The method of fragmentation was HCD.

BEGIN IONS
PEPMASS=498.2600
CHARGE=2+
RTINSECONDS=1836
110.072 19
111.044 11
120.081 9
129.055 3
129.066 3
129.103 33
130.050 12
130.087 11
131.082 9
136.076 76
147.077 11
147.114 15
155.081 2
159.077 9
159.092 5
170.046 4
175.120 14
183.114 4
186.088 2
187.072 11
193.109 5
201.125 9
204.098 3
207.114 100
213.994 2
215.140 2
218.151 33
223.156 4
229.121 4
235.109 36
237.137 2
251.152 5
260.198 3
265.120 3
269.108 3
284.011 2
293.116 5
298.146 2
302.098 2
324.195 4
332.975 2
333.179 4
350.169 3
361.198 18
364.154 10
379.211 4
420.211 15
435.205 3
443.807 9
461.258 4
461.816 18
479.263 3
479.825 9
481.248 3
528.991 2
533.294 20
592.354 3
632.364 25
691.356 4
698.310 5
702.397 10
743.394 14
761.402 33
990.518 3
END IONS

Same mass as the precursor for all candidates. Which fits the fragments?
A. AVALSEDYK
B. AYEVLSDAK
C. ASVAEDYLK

AYEVLSDAK, candidate B. The counts of b and y ions that match are 1 for A, 9 for B and 3 for C.

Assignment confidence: 0.99
Ion assignments:
* 129.103 = y1-H2O
* 130.087 = y1-NH3
* 136.076 = imm. Y
* 147.114 = y1
* 159.077 = internal-DA-CO
* 187.072 = internal-DA
* 201.125 = y2-NH3
* 207.114 = a2
* 218.151 = y2
* 229.121 = internal-EV
* 235.109 = b2
* 265.120 = internal-YE-CO
* 293.116 = internal-YE
* 333.179 = y3
* 364.154 = b3
* 420.211 = y4
* 533.294 = y5
* 632.364 = y6
* 743.394 = y7-H2O
* 761.402 = y7